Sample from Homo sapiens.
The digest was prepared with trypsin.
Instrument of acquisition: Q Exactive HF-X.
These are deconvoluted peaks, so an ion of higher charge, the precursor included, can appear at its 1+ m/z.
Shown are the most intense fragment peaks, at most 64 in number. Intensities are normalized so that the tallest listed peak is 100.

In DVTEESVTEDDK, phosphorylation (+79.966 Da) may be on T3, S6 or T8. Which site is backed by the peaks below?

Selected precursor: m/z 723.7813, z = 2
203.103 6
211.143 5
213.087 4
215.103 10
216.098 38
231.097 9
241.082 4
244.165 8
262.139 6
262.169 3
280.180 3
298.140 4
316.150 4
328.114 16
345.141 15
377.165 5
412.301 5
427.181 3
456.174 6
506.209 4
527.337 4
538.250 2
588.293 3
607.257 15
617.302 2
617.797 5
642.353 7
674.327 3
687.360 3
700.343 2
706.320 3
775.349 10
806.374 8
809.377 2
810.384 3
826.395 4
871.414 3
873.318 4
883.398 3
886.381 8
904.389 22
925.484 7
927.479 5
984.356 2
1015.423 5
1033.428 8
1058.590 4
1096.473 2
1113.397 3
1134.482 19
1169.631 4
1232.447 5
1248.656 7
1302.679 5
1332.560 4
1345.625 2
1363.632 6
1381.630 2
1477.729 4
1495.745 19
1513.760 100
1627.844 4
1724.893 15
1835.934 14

S6 is the modified position, so the peptide reads DVTEES[Phospho]VTEDDK. With the modification on S6 there is a fit to y5 at 607.257 and y6 at 706.320; with it on T8 there is not. The signal assigned to b3 at 316.150 and y7 at 873.318 is compatible with S6 and not with T3.

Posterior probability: 0.99
Peak annotations:
215.103: b2
262.139: y2
298.140: b3-H2O
316.150: b3
377.165: y3
427.181: b4-H2O
506.209: y4
607.257: y5
706.320: y6
775.349: y7-H3PO4
873.318: y7
904.389: y8-H3PO4
984.356: y8-H2O
1033.428: y9-H3PO4
1113.397: y9-H2O
1134.482: y10-H3PO4
1232.447: y10